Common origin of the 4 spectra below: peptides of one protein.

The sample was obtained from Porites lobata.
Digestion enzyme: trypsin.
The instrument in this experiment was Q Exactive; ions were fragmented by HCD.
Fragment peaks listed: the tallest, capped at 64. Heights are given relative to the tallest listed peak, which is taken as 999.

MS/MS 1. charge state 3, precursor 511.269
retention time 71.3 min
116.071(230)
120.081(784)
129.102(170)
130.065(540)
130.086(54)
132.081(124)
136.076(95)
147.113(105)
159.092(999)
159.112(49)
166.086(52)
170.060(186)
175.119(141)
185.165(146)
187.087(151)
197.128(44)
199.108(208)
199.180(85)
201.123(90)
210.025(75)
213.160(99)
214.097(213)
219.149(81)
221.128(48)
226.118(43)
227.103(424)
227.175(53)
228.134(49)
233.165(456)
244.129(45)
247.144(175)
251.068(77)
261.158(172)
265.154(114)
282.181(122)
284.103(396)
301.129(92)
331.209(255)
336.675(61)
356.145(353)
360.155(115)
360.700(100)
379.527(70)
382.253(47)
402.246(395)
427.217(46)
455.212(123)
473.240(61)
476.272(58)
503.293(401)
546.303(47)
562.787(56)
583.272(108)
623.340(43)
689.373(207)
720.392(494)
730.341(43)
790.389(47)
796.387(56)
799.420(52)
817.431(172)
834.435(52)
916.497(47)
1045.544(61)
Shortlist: {"FLPEEVGAWTAGVR": "confident, 99%"}
Annotation:
  175.119 y1 +R
  331.209 y3 +GV
  402.246 y4 +A
  503.293 y5 +T
  689.373 y6 +W
  817.431 y8 +GA
  916.497 y9 +V
  1045.544 y10 +E
  261.158 b2 +FL
  336.675 y6-NH3 2+
  799.420 y8-H2O
  233.165 a2
  228.134 int(VGA)
  356.145 int(PEE)
  455.212 int(PEEV)
  583.272 int(PEEVGA)
  120.081 F immonium
  159.092 W immonium

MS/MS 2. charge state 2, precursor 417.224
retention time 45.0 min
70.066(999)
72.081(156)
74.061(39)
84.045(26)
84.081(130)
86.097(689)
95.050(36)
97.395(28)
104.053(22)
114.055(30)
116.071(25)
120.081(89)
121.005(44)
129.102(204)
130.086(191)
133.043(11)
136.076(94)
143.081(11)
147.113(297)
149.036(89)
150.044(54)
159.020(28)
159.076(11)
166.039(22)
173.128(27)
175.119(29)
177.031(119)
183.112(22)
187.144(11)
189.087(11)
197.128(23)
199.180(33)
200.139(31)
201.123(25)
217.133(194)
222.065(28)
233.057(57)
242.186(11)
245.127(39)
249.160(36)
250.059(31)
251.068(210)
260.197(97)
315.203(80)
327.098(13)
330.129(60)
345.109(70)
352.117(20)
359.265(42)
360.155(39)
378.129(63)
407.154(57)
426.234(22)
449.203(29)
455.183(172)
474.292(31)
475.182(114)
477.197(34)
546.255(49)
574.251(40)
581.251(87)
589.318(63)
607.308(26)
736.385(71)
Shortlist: {"PFDDVIK": "confident, 99%"}
Annotation:
  147.113 y1 +K
  260.197 y2 +I
  359.265 y3 +V
  474.292 y4 +D
  589.318 y5 +D
  736.385 y6 +F
  245.127 b2 +PF
  360.155 b3 +D
  475.182 b4 +D
  574.251 b5 +V
  129.102 y1-H2O
  130.086 y1-NH3
  242.186 y2-H2O
  217.133 a2
  546.255 a5
  330.129 int(DDV)
  378.129 int(FDD)
  477.197 int(FDDV)
  70.066 P immonium
  72.081 V immonium
  84.081 K-NH3 immonium
  86.097 L/I immonium
  120.081 F immonium

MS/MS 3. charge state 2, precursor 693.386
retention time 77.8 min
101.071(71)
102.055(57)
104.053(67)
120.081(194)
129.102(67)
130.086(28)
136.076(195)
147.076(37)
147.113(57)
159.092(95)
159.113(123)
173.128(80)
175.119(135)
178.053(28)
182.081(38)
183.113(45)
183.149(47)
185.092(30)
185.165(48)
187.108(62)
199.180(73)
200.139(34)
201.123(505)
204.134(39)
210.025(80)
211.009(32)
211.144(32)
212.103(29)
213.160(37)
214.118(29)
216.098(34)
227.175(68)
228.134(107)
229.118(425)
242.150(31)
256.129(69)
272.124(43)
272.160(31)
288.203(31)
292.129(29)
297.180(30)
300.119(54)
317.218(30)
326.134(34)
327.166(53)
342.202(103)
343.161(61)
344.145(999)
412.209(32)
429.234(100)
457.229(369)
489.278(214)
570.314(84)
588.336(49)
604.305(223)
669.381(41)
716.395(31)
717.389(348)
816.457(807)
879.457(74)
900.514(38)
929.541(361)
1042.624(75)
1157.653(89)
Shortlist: {"DLDLIVLDNSIR": "confident, 99%"}
Annotation:
  175.119 y1 +R
  288.203 y2 +I
  489.278 y4 +NS
  604.305 y5 +D
  717.389 y6 +L
  816.457 y7 +V
  929.541 y8 +I
  1042.624 y9 +L
  1157.653 y10 +D
  229.118 b2 +DL
  344.145 b3 +D
  457.229 b4 +L
  570.314 b5 +I
  669.381 b6 +V
  326.134 b3-H2O
  201.123 a2
  429.234 a4
  185.165 int(IV-CO)
  199.180 int(LI-CO)
  213.160 int(IV)
  227.175 int(LI)
  342.202 int(LDL)
  343.161 int(LDN)

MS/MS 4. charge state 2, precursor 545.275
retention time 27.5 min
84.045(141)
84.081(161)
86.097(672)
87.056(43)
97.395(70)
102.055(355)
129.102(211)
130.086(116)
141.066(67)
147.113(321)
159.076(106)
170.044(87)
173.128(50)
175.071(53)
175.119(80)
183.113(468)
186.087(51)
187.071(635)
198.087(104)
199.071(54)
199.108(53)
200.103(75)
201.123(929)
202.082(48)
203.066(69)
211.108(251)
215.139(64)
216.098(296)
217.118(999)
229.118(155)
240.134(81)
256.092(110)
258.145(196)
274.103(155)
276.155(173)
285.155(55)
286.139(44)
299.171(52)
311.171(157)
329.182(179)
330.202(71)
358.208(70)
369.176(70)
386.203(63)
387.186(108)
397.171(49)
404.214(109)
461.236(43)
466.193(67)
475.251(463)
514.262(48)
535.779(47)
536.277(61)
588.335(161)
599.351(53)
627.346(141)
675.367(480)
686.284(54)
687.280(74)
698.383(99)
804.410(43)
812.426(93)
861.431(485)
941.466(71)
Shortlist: {"EVGESIAQEK": "confident, 99%"}
Annotation:
  147.113 y1 +K
  276.155 y2 +E
  404.214 y3 +Q
  475.251 y4 +A
  588.335 y5 +I
  675.367 y6 +S
  804.410 y7 +E
  861.431 y8 +G
  229.118 b2 +EV
  286.139 b3 +G
  129.102 y1-H2O
  130.086 y1-NH3
  386.203 y3-H2O
  387.186 y3-NH3
  329.182 y6-H2O 2+
  211.108 b2-H2O
  397.171 b4-H2O
  102.055 a1
  201.123 a2
  258.145 a3
  159.076 int(GE-CO)
  187.071 int(GE)
  200.103 int(AQ)
  256.092 int(GES-H2O)
  274.103 int(GES)
  84.045 E-H2O immonium
  84.081 K-NH3 immonium
  86.097 L/I immonium

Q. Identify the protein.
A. EF-hand domain-containing protein (PLOB_00033679, A0ABN8P1D0).

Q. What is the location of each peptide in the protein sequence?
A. PFDDVIK (2-8), EVGESIAQEK (9-18), DLDLIVLDNSIR (26-37), FLPEEVGAWTAGVR (219-232).

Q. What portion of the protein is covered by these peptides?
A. Of the 570 residues in the protein, the peptides cover 43, or 8%.